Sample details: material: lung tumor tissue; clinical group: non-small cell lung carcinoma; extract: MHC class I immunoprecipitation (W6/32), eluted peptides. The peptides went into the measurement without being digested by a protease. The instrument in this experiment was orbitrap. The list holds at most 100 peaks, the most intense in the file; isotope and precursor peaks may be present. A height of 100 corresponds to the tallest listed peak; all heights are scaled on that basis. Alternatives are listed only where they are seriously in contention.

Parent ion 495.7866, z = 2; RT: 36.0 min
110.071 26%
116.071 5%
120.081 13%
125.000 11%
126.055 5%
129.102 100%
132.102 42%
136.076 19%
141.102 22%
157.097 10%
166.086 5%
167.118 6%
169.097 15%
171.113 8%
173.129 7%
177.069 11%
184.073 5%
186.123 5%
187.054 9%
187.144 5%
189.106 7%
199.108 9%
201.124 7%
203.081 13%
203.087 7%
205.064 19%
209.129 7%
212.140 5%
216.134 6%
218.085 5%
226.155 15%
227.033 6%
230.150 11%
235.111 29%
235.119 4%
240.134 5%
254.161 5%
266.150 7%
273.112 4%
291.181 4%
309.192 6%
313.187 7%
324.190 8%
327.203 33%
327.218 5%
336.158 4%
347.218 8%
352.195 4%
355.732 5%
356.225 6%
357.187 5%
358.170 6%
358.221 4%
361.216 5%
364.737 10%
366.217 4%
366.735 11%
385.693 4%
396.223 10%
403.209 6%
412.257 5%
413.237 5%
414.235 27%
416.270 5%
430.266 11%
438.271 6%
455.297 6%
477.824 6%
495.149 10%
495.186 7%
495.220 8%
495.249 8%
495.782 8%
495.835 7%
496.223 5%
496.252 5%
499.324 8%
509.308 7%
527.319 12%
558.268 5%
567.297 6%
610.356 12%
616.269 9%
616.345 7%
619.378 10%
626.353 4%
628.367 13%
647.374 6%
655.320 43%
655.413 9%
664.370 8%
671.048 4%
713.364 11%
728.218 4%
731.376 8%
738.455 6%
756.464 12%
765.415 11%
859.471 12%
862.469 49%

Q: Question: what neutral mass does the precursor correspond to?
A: It is 989.559 Da, since (m/z − 1.00728) × 2 gives that value.

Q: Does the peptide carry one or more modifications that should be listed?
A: No modification to report.

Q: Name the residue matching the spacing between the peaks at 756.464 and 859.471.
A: A difference of 103.007 is observed; it matches cysteine (C), residue mass 103.009.

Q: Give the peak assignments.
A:
- 132.102: y(1)
- 235.111: y(2)
- 336.158: y(3)
- 664.370: y(6)
- 765.415: y(7)
- 862.469: y(8)
- 226.155: b(2)
- 327.203: b(3)
- 455.297: b(4)
- 655.413: b(6)
- 756.464: b(7)
- 859.471: b(8)
- 209.129: b(2)-NH3
- 309.192: b(3)-H2O
- 438.271: b(4)-NH3
- 738.455: b(7)-H2O
- 414.235: PTKS internal
- 430.266: TKSI internal
- 527.319: PTKSI internal
- 628.367: PTKSIT internal

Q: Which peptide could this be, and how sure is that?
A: KPTKSITCL 99%

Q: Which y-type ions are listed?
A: y1, y2, y3, y6, y7 and y8.

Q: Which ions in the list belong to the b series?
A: b2, b3, b4, b6, b7 and b8.

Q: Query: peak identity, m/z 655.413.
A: The ion at m/z 655.413 is b(6), corresponding to the first 6 residues (KPTKSI), charge 1+.